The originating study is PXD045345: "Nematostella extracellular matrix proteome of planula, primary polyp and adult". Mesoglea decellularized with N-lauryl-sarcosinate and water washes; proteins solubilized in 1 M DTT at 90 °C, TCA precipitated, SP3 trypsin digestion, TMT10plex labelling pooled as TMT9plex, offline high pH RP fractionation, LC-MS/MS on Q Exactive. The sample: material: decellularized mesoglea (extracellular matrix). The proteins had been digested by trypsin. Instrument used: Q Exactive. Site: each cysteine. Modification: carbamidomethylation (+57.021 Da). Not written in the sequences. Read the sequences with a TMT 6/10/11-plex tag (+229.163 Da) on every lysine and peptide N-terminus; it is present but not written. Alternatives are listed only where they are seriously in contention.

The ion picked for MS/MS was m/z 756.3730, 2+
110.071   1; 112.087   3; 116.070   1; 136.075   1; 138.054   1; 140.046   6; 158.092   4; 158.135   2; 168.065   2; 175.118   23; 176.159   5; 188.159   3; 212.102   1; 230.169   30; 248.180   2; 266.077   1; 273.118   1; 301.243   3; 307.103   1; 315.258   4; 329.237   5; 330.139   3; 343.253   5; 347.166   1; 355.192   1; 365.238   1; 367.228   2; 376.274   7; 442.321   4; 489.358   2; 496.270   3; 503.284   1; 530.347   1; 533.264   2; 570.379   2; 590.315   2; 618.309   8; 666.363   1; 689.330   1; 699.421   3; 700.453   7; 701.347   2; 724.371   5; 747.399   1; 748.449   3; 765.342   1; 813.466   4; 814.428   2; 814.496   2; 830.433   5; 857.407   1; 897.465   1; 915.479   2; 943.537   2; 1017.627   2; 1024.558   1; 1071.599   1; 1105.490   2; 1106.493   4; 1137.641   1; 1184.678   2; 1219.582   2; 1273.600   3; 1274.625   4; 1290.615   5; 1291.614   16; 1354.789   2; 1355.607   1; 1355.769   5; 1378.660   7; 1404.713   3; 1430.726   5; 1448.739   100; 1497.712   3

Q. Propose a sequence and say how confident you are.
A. LCDM(+15.99)LTSVGDR - 0.99

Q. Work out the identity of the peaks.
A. 175.118 is y1; 347.166 is y3; 533.264 is y5; 747.399 is y7; 343.253 is b1; 503.284 is b2; 618.309 is b3; 765.342 is b4; 158.092 is y1-NH3; 273.118 is y2-NH3; 330.139 is y3-NH3; 830.433 is y8-CH4SO; 1105.490 is y10-CH4SO; 701.347 is b4-CH4SO; 814.428 is b5-CH4SO; 915.479 is b6-CH4SO; 315.258 is a1; 590.315 is a3; 724.371 is precursor-CH4SO++; 112.087 is immonium R-NH3; 230.169 is tag ion

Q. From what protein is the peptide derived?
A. EF-hand domain-containing protein (NEMVEDRAFT_v1g163008, A7RUX1), residues 123 to 133 (shared; other genes: 1).

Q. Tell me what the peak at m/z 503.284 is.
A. The ion b2 accounts for m/z 503.284: the first 2 residues (LC), charge 1+.

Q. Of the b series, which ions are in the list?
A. b1, b2, b3 and b4.

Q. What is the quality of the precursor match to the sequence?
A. Error in ppm: -0.5 (calculated m/z 756.3734).